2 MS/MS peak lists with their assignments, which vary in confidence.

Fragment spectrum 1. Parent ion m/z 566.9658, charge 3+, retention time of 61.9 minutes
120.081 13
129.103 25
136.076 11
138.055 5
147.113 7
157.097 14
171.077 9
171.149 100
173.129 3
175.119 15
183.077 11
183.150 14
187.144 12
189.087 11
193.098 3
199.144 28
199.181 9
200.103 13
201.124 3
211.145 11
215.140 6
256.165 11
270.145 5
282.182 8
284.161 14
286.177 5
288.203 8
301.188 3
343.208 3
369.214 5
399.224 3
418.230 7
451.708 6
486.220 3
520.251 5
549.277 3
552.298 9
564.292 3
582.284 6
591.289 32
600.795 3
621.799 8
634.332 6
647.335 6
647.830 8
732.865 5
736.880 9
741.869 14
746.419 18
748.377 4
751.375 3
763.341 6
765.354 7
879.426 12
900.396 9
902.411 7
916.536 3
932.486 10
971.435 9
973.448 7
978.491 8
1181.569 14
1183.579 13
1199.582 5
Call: none found
Measured neutral mass: 1697.876 Da

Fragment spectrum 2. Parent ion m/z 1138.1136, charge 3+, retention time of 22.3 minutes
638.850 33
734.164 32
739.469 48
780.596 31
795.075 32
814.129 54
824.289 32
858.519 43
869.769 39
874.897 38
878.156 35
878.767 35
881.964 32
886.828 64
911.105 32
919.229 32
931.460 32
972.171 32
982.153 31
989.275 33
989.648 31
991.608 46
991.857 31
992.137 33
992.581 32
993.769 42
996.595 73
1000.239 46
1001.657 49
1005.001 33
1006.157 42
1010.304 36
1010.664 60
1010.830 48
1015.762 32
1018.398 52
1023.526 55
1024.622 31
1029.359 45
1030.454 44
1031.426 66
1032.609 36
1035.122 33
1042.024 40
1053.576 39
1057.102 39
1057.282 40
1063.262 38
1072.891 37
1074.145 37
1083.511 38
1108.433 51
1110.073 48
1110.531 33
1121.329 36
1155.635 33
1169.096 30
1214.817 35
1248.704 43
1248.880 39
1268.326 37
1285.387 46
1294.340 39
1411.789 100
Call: no reliable match
Measured neutral mass: 3411.319 Da

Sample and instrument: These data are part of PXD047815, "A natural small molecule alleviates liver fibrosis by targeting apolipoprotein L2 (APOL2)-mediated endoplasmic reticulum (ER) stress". Source organism: Homo sapiens. Conditions of this sample: strain: LX-2; material: cell lysate; treatment: TGF-β1. Protease for the digest: trypsin. The mass spectrometer used was Q Exactive, with HCD as the fragmentation method.